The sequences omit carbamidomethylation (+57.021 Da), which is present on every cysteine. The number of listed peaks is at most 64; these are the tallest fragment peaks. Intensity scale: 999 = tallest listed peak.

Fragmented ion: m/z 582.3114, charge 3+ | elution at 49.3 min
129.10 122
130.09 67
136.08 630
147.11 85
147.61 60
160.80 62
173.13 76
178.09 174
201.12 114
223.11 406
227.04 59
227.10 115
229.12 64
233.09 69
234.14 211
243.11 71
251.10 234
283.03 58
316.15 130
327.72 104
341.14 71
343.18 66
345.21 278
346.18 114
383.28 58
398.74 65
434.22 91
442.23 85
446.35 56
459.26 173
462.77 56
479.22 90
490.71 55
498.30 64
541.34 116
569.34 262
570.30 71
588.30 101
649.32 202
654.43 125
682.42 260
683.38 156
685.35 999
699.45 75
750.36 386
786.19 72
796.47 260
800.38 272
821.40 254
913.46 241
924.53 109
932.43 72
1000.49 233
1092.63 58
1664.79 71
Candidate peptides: {"ILRDALNQATSQAESK": 0.99}
Elemental formula: C72H125N23O27
Precursor error: +0.5 ppm
Intensity explained: 33%
Bonds covered: 11 of 15
Species: Sparus aurata
Measured neutral mass: 1743.912 Da
Residues whose order the peaks leave open: I1-R3, S11-Q12, A13-E14
Explained peaks: y_7 = 750.36, b_5 = 569.34, b_6 = 682.42, b_7 = 796.47, y_8 = 821.40, y_2 = 234.14, y_6 = 649.32, a_6 = 654.43, y_1-H2O = 129.10, a_5 = 541.34, b_8 = 924.53, y_4 = 434.22, y_1 = 147.11, y_9-NH3 = 932.43, y_1-NH3 = 130.09, b_7++ = 398.74, b_4 = 498.30, b_3 = 383.28, b_8++ = 462.77

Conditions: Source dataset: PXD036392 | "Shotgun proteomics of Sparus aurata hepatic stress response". The sample was taken from Sparus aurata. Liver proteins extracted in urea/thiourea/CHAPS, cleaned up, SP3 digestion with Trypsin/LysC; 500 ng peptides on nanoLC (50 cm C18 EASY-Spray) coupled to Q Exactive, positive-mode DDA top-10 HCD, label-free. The sample: material: liver; trial: overcrowding; time: 54 days. Cleavage enzyme: trypsin. Instrument for these spectra: Q Exactive.